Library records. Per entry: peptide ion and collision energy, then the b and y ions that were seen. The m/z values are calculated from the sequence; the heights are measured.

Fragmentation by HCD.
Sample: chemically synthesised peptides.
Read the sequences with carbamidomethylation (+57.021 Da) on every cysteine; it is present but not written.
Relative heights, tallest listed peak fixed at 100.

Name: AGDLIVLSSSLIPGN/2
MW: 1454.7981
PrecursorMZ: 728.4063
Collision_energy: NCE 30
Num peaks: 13
133.061 4 y1
190.082 5 y2
244.093 2 b3
287.135 100 y3
357.177 7 b4
400.219 3 y4
470.261 9 b5
569.329 11 b6
682.413 8 b7
769.445 4 b8
856.477 2 b9
943.509 2 b10
1056.594 2 b11

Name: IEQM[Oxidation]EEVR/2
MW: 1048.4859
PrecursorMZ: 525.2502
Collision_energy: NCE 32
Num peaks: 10
175.119 35 y1
243.134 60 b2
274.187 52 y2
371.193 12 b3
403.230 31 y3
404.187 21 y6++
532.273 52 y4
679.308 58 y5
807.367 100 y6
936.409 63 y7

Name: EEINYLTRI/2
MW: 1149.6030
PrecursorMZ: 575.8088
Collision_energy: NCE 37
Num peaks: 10
132.102 3 y1
259.092 46 b2
288.203 10 y2
372.177 3 b3
389.251 54 y3
502.335 56 y4
665.398 52 y5
779.441 100 y6
892.525 35 y7
1021.568 4 y8

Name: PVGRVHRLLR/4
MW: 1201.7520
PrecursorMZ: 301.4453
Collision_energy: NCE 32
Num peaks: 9
175.119 100 y1
288.203 22 y2
336.218 40 y8+++
347.727 31 y5++
369.240 69 y9+++
397.261 21 y6++
401.287 59 y3
458.285 13 b8++
475.312 22 y7++

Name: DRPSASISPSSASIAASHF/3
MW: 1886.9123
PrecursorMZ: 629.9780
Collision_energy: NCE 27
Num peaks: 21
166.086 47 y1
303.145 16 y2
364.190 7 b7++
390.177 12 y3
407.706 31 b8++
461.214 21 y4
532.251 53 y5
537.764 72 y11++
578.783 5 b12++
581.280 15 y12++
614.289 36 b6
622.299 11 b13++
645.336 21 y6
714.360 5 b15++
727.373 57 b7
732.367 41 y7
803.405 16 y8
814.405 100 b8
890.437 17 y9
977.469 14 y10
1074.521 34 y11

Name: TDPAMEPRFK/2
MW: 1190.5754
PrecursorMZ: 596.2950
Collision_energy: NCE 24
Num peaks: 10
217.082 4 b2
385.172 1 b4
488.258 100 y8++
545.771 2 y9++
547.335 6 y4
645.255 3 b6
676.378 6 y5
807.418 7 y6
878.455 2 y7
975.508 7 y8

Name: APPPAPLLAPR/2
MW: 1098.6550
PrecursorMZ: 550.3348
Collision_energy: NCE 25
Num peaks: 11
169.097 40 b2
266.150 10 b3
333.719 1 y6++
417.763 3 y8++
434.240 2 b5
466.290 100 y9++
514.816 47 y10++
666.430 7 y6
737.467 2 y7
834.520 25 y8
931.572 84 y9

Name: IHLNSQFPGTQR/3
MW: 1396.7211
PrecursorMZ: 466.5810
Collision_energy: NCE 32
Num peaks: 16
175.119 8 y1
251.150 18 b2
279.653 36 y5++
283.158 5 b5++
303.178 1 y2
347.188 2 b6++
353.188 1 y6++
364.234 12 b3
404.225 4 y3
461.247 28 y4
478.277 9 b4
558.299 100 y5
565.309 7 b5
693.368 18 b6
705.368 8 y6
840.436 3 b7

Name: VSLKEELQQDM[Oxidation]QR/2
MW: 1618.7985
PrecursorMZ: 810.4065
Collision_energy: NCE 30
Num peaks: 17
175.119 53 y1
187.108 12 b2
303.178 18 y2
450.213 12 y3
557.329 29 b5
565.240 29 y4
660.814 53 y10++
686.372 18 b6
693.298 29 y5
717.356 41 y11++
760.872 35 y12++
799.456 18 b7
821.357 35 y6
934.441 100 y7
1063.484 35 y8
1170.600 12 b10
1192.526 71 y9

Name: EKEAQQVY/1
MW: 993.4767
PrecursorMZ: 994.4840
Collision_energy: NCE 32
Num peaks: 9
182.081 25 y1
258.145 25 b2
281.150 18 y2
387.187 56 b3
458.225 46 b4
537.267 20 y4
586.283 69 b5
714.342 75 b6
813.410 100 b7